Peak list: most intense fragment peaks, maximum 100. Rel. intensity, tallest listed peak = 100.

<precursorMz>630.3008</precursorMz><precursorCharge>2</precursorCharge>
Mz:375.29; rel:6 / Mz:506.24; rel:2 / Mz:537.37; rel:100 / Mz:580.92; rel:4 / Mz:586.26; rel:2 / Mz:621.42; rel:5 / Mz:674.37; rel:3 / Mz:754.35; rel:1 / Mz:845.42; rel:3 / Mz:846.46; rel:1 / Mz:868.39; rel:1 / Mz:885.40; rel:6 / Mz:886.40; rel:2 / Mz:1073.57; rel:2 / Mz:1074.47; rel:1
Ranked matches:
1) VSPMGNPAMPMK, probability 99%
Molecular formula: C53H90N14O15S3; Precursor mass error: -0.1 ppm; Measured neutral mass: 1258.587 Da; Stretches of unproven order: P3-M4, G5-N6, P7-A8, P10-K12
Peak identities: 375.29 = y3, 506.24 = y4, 537.37 = y10++, 580.92 = y11++, 586.26 = b6, 621.42 = parent-H2O++, 674.37 = y6, 754.35 = b8, 845.42 = y8, 846.46 = y8 iso1, 868.39 = b9-NH3, 885.40 = b9, 886.40 = b9 iso1

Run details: The study's record names Bathymodiolus thermophilus and Bathymodiolus azoricus. Sample details: material: gill tissue. Enzyme: trypsin. Expect fragment mass errors of up to 0.5 m/z.